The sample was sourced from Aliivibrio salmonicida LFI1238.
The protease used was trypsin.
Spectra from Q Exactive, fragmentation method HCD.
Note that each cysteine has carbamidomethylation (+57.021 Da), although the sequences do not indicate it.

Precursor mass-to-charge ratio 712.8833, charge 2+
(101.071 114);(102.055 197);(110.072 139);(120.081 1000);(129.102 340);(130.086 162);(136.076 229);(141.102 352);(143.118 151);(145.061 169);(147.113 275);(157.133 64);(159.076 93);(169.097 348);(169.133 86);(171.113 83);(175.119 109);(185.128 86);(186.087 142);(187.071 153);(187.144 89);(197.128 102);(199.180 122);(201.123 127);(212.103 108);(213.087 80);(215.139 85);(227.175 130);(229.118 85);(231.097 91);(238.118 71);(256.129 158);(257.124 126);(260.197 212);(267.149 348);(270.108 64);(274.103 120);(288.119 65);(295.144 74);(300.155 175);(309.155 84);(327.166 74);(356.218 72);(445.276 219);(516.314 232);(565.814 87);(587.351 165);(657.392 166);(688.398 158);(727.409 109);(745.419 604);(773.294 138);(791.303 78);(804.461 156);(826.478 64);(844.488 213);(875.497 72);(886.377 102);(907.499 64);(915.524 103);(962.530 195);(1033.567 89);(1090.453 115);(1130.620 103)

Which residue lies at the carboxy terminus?
Residue: lysine (K).

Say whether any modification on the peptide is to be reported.
No modification to report.

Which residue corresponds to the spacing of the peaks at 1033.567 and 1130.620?
Taking the difference yields 97.053, in agreement with proline (P), residue mass 97.053.

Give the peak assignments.
ion	m/z
imm F	120.081
y1-H2O	129.102
y1-NH3	130.086
y1	147.113
internal GGP	212.103
internal PAS-H2O	238.118
internal PAS	256.129
y2	260.197
a2	267.149
b2	295.144
internal PASA	327.166
y12^2+	565.814
y7	657.392
y8	804.461
y9	875.497
y10	962.530
y11	1033.567
y12	1130.620

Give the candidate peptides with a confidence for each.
{"FFPASAFGGPSVLK": "99%"}

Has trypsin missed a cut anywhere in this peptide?
No, none.

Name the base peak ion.
The signal at m/z 120.081 is annotated imm F: the immonium ion of phenylalanine.

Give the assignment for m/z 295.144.
m/z 295.144: b2, the first 2 residues (FF), charge 1+.

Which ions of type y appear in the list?
y1, y2, y7, y8, y9, y10, y11 and y12.